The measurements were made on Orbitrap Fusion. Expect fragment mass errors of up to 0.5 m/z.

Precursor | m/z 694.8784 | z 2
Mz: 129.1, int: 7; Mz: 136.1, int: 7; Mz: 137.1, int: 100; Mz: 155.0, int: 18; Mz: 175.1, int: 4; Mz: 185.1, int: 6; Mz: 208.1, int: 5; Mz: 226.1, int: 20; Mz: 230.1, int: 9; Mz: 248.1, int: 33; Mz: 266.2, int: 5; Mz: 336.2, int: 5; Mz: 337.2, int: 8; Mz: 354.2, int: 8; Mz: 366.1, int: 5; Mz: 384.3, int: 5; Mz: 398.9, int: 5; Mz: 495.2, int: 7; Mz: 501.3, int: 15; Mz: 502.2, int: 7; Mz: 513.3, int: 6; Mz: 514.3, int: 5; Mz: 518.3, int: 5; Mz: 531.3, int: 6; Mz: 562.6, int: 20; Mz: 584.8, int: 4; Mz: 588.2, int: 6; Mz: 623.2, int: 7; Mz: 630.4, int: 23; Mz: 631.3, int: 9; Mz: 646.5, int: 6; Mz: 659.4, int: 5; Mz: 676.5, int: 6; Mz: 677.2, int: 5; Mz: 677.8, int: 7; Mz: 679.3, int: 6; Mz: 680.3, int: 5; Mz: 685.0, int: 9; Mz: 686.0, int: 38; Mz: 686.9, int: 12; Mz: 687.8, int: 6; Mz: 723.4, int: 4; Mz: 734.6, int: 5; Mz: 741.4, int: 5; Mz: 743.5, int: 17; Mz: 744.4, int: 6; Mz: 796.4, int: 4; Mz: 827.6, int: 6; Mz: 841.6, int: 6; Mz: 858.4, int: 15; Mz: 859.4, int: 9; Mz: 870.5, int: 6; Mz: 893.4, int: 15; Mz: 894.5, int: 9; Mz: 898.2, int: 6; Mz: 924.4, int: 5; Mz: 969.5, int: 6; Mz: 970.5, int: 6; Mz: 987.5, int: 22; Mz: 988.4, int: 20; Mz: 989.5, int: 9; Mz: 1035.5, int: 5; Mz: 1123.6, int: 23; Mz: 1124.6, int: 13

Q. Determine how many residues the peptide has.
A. Residue count: 11.

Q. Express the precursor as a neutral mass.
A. 1387.742 Da, where the mass equals 2 times (m/z − 1.00728).

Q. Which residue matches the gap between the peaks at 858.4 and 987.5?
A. Gap of 129.1 observed, consistent with residue mass 129.0 for glutamate (E).

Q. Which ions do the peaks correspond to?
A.
137.1  y1-H2O
155.0  y1
208.1  y2-H2O
226.1  y2
248.1  b2-H2O
266.2  b2
336.2  y3-H2O
337.2  y3-NH3
354.2  y3
384.3  b3-H2O
501.3  y4
502.2  y4 isotope
513.3  b4-H2O
531.3  b4
562.6  y9 2+
630.4  y5 or y10 2+
686.0  precursor-H2O 2+
741.4  b6-H2O
743.5  y6
744.4  y6 isotope
858.4  y7
859.4  y7 isotope
870.5  b7-H2O
969.5  y8-H2O
987.5  y8
1035.5  b8
1123.6  y9
1124.6  y9 isotope

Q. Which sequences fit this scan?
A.
#1 EK[+8.0142]K[+8.0142]EDLEFQAK[+8.0142] [0.99]

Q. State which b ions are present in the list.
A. b2, b4 and b8.

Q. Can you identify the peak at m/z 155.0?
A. m/z 155.0 is due to y1, that is, the last residue (K), charge 1+.

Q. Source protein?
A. DNA repair protein complementing XP-C cells (XPC, Q01831), residues 618 to 628.

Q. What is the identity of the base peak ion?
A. m/z 137.1 is y1-H2O: the last residue (K), charge 1+ after loss of water.